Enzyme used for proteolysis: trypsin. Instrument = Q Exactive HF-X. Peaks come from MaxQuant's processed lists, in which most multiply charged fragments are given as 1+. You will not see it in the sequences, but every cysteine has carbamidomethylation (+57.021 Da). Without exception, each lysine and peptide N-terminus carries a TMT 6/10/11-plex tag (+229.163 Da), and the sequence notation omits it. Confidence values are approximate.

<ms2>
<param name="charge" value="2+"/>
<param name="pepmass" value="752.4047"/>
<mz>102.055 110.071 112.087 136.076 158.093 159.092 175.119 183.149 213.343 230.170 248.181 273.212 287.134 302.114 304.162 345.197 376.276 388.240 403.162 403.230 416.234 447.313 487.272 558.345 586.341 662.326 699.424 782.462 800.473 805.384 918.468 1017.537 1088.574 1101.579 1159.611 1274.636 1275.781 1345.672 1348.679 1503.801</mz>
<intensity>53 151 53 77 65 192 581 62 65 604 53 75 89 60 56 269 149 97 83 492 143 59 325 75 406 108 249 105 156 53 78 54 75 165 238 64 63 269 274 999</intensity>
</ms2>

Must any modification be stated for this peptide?
None.

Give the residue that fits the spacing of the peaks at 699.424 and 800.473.
Gap: 101.049 | Match: threonine (T) | Residue mass: 101.048

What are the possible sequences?
DAAVLTWDVER
Probability correct: 99%

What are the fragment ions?
102.06: imm E; 112.09: imm R-NH3; 158.09: y1-NH3; 159.09: imm W; 175.12: y1; 230.17: whole tag; 287.13: y2-NH3; 302.11: internal-WD; 304.16: y2; 345.20: b1; 388.24: a2; 403.16: internal-TWD; 403.23: y3; 416.23: b2; 487.27: b3; 558.35: a4; 586.34: b4; 699.42: b5; 782.46: b6-H2O; 800.47: b6; 805.38: y6; 918.47: y7; 1017.54: y8; 1088.57: y9; 1101.58: b8; 1159.61: y10; 1503.80: precursor